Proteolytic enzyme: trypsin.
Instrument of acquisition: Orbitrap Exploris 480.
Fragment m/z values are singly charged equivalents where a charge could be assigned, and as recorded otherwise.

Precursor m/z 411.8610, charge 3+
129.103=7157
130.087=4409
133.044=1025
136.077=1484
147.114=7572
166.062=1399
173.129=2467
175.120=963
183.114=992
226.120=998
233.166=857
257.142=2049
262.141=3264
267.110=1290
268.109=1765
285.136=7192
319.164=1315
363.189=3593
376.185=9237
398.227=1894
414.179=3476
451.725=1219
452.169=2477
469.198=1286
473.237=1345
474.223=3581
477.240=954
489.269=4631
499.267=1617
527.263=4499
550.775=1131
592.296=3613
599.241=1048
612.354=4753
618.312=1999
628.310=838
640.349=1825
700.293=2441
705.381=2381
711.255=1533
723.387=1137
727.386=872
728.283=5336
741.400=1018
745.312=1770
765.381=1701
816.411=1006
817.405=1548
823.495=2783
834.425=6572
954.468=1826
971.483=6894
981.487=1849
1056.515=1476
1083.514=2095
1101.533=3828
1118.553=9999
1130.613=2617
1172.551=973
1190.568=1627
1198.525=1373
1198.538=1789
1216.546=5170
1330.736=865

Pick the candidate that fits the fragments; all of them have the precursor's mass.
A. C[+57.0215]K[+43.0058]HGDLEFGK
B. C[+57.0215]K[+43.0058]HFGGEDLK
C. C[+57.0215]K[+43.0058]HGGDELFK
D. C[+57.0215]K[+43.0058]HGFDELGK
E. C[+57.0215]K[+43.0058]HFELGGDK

E. Match counts for b and y ions: 4 for A, 5 for B, 4 for C, 4 for D and 10 for E.

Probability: 0.85
Could also be: [+43.0058]-C[+57.0215]KHFELGGDK | 0.05
Peak identities, taking the likeliest candidate: 129.103 y1-H2O | 130.087 y1-NH3 | 133.044 a1 | 147.114 y1 | 262.141 y2 | 319.164 y3 | 376.185 y4 | 414.179 internal HFE | 451.725 y8^2 | 452.169 b3-NH3 | 469.198 b3 | 489.269 y5 | 527.263 internal HFEL | 599.241 b4-NH3 | 618.312 y6 | 728.283 b5-NH3 | 745.312 b5 | 765.381 y7 | 1056.515 y9-NH3